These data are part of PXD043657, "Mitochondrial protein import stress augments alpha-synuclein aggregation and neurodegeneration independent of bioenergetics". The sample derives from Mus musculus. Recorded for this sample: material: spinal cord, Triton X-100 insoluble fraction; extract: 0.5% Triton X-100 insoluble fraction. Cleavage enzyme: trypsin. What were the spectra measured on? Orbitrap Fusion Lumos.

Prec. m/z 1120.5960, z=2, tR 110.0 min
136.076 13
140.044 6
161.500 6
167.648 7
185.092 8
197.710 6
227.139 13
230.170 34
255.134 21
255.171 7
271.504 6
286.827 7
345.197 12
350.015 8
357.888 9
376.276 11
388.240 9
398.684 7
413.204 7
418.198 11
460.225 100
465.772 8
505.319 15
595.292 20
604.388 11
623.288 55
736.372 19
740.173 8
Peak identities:
- 376.276: y(1)
- 505.319: y(2)
- 604.388: y(3)
- 345.197: b(1)
- 460.225: b(2)
- 623.288: b(3)
- 736.372: b(4)
- 595.292: a(3)
- 185.092: internal PS
- 413.204: internal PSID
- 136.076: immonium Y
- 230.170: cleaved tag
Suggested sequence: (+229.16)-DDYIPYPSIDEVVEK(+229.16)
Confidence in the match: confident, 99%
Modifications: a TMT 6/10/11-plex tag on the N-terminus and a TMT 6/10/11-plex tag on K15 | Share of listed intensity explained: 69% | Bonds covered: 7 of 14 | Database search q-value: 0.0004 | Protein: Rap1 GTPase-activating protein 2 (Rap1gap2, Q5SVL6) | Position in protein: 64-78 | Order not shown by the fragments: P5-V12